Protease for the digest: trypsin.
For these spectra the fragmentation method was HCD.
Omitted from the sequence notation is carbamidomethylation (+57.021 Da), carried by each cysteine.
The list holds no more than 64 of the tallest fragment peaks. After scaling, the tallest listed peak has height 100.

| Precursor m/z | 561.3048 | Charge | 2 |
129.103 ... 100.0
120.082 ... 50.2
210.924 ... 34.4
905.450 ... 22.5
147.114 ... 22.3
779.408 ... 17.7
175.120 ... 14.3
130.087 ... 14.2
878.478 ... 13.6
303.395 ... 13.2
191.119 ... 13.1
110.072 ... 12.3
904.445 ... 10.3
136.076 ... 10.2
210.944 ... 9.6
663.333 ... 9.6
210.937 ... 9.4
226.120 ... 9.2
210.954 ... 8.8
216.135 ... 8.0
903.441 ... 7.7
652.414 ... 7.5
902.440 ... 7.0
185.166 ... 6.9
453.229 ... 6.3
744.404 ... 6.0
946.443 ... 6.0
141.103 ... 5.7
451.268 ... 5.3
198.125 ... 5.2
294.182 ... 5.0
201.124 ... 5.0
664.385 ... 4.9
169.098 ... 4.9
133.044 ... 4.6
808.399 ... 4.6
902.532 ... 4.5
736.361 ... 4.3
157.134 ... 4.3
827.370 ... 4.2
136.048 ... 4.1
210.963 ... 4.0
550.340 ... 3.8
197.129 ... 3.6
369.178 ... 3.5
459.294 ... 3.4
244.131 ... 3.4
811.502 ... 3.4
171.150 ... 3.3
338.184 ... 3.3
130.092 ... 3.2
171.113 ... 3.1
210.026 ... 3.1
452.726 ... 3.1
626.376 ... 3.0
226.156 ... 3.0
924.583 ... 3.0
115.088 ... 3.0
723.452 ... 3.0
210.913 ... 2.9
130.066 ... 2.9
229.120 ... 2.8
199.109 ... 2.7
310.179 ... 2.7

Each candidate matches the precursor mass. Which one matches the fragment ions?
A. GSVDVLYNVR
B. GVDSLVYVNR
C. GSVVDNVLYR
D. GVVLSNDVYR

Option: C; peptide: GSVVDNVLYR.

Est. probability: 0.99
Marked peaks: y1 (175.120) | y2 (338.184) | y3 (451.268) | y4 (550.340) | y5 (664.385) | y6 (779.408) | y7 (878.478) | b3 (244.131) | b3-H2O (226.120) | a3 (216.135) | Imm-Y (136.076)